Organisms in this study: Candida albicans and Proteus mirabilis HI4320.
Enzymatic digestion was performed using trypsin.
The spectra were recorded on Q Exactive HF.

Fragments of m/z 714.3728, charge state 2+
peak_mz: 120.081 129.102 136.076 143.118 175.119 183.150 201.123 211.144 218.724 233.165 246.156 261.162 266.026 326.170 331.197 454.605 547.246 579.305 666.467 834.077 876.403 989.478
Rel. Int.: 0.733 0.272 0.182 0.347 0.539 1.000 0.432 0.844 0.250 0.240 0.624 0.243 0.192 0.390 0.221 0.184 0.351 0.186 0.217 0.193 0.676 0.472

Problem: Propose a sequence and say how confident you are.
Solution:
1. DLPLITIDGEDAR (high)

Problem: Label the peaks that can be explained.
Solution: {"175.119": "y1+", "201.123": "a2+", "246.156": "y2+", "326.170": "b3+", "547.246": "y5+", "876.403": "y8+"}